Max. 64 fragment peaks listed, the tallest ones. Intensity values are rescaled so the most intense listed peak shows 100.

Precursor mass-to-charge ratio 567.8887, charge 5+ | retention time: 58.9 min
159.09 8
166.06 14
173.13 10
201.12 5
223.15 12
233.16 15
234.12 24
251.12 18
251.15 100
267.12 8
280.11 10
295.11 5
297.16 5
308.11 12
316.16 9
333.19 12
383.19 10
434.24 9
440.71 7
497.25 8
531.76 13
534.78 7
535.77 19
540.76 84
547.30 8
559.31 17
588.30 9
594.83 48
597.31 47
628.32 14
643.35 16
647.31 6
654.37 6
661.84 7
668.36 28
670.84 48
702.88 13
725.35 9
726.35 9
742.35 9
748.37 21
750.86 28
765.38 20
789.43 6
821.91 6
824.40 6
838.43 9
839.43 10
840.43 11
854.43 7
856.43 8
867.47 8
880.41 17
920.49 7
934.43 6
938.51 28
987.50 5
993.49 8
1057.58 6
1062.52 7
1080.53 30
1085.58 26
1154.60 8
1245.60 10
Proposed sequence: LHPAQKPTPFAFC(cam)FISLDHGHTWK
Certainty: near certain, 99%
Molecular formula: C134H191N35O32S; Calculated mass: 2834.4115 Da; Mass error: -1.5 ppm; Share of listed intensity explained: 68%; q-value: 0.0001; Protein match: Sialidase-2 (Neu2, Q9JMH3); Organism: Mus musculus; Observed mass: 2834.407 Da; Residues the ladder does not order: L1-H2, P3-Q5, K6-F10, G20-H21, W23-K24
Matched peaks: 251.15: b2, 540.76: y9(2+), 670.84: y11(2+), 594.83: b11(2+), 597.31: y10(2+), 1080.53: y9, 668.36: b12(2+), 750.86: y12(2+), 748.37: b13(2+), 765.38: y6, 880.41: y7, 559.31: b10(2+), 628.32: y5, 531.76: y9-H2O(2+), 223.15: a2, 308.11: internal-FC(cam), 333.19: y2, 280.11: internal-FC(cam)-CO, 383.19: y6(2+), 173.13: internal-IS-CO, 588.30: y10-H2O(2+), 316.16: y2-NH3, 742.35: y12-NH3(2+), 434.24: y3, 547.30: b5, 497.25: y8(2+), 159.09: Imm-W, 993.49: y8, 440.71: y7(2+), 661.84: y11-H2O(2+), 1062.52: y9-H2O, 824.40: y13(2+), 821.91: b14(2+), 201.12: internal-IS, 297.16: internal-PAQ

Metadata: The sample was prepared from Mus musculus. Recorded for this sample: material: tibialis anterior muscle (pooled); extract: diGly (K-ε-GG) ubiquitin remnant peptide enrichment. Proteins were cut into peptides with trypsin. Tandem mass spectra were obtained on Orbitrap Fusion Lumos by means of HCD fragmentation.